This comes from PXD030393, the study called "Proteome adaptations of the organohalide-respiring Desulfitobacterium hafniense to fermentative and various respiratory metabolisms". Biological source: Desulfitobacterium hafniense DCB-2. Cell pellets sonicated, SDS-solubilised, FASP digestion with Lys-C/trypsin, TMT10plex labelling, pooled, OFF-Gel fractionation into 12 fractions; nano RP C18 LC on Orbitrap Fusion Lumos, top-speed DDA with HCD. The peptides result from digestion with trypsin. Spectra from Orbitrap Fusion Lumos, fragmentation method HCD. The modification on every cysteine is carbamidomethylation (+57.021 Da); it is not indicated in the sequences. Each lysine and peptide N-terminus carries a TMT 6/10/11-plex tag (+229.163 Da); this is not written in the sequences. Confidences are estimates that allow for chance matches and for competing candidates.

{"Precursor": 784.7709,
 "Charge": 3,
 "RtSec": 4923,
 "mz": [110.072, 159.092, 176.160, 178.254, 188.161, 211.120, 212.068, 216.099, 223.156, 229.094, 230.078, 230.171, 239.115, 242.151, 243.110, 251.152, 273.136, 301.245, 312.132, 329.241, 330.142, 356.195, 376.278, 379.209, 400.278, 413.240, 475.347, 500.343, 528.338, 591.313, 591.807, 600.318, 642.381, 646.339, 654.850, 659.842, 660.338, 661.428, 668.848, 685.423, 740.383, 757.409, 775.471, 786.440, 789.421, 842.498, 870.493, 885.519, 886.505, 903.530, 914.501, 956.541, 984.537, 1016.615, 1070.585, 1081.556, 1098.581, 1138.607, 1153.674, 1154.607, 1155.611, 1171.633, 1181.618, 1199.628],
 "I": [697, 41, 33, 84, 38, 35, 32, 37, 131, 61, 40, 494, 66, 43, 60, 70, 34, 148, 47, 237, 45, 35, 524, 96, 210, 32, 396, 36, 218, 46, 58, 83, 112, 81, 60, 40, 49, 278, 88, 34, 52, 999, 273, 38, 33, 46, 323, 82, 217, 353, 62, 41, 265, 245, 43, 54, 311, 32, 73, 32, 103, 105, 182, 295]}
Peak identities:
m/z 376.278: y1 +K
m/z 475.347: y2 +V
m/z 661.428: y3 +W
m/z 775.471: y4 +N
m/z 903.530: y5 +Q
m/z 1016.615: y6 +I
m/z 1153.674: y7 +H
m/z 329.241: b1 +V
m/z 400.278: b2 +A
m/z 528.338: b3 +Q
m/z 642.381: b4 +N
m/z 757.409: b5 +D
m/z 870.493: b6 +I
m/z 984.537: b7 +N
m/z 1098.581: b8 +N
m/z 1199.628: b9 +T
m/z 668.848: b10++ +H
m/z 789.421: b12++ +IQ
m/z 886.505: y5-NH3
m/z 740.383: b5-NH3
m/z 1081.556: b8-NH3
m/z 1181.618: b9-H2O
m/z 659.842: b10-H2O++
m/z 660.338: b10-NH3++
m/z 301.245: a1
m/z 500.343: a3
m/z 842.498: a6
m/z 956.541: a7
m/z 1070.585: a8
m/z 1171.633: a9
m/z 211.120: int(TH-CO)
m/z 216.099: int(NT)
m/z 223.156: int(HI-CO)
m/z 229.094: int(NN)
m/z 230.078: int(ND)
m/z 239.115: int(TH)
m/z 242.151: int(IQ)
m/z 243.110: int(QN)
m/z 251.152: int(HI)
m/z 312.132: int(NNT-H2O)
m/z 330.142: int(NNT)
m/z 356.195: int(IQN)
m/z 379.209: int(HIQ)
m/z 110.072: immonium H
m/z 159.092: immonium W
m/z 230.171: intact tag
Top candidate: VAQNDINNTHIQNWVK (near certain, 99%)
Chemical formula: C98[13C]8H168N28[15N]2O30
Error: +6.7 ppm
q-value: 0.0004
Protein's organism: Desulfitobacterium hafniense
Neutral mass: 2351.291 Da
Order not fixed by the main ion series: none